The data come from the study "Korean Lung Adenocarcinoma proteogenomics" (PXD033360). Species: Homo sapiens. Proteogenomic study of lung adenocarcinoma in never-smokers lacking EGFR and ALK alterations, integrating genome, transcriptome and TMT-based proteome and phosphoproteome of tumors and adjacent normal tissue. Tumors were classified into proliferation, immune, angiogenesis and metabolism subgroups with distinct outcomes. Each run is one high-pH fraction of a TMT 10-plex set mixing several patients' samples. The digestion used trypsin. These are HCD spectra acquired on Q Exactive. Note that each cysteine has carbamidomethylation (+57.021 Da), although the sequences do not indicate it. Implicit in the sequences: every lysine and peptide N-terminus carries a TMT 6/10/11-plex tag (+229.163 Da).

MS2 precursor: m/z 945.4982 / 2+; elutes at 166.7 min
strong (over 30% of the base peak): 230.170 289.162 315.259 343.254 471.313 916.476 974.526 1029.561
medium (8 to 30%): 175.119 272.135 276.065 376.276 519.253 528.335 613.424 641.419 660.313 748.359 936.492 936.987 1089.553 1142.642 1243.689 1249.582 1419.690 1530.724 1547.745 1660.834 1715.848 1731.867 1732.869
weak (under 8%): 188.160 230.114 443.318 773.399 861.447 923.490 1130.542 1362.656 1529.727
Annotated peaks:
m/z 175.12: y1 +R
m/z 289.16: y2 +N
m/z 519.25: y4 +TE
m/z 748.36: y6 +TQ
m/z 861.45: y7 +L
m/z 974.53: y8 +L
m/z 1089.55: y9 +D
m/z 1249.58: y10 +C
m/z 1362.66: y11 +I
m/z 1419.69: y12 +G
m/z 1547.75: y13 +Q
m/z 343.25: b1 +L
m/z 471.31: b2 +Q
m/z 528.34: b3 +G
m/z 641.42: b4 +I
m/z 916.48: b6 +CD
m/z 1029.56: b7 +L
m/z 1142.64: b8 +L
m/z 1243.69: b9 +T
m/z 272.14: y2-NH3
m/z 1529.73: y13-H2O
m/z 1530.72: y13-NH3
m/z 315.26: a1
m/z 443.32: a2
m/z 613.42: a4
m/z 936.49: p-H2O 2+
m/z 936.99: p-NH3 2+
m/z 230.11: int TQ
m/z 276.07: int CD
m/z 230.17: whole tag
Candidate: LQGICDLLTQTENR
Reliability: very high, 99%
Chemical formula: C76[13C]4H137N22[15N]O27S; Calculated monoisotopic mass: 1888.9880 Da; Precursor error: -3.2 ppm; Matched intensity: 87%; Bond coverage: 12 of 13; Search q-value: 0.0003; Source protein: Dystonin (DST, Q03001); Location: 3649-3662; Residues whose order the peaks leave open: T11-E12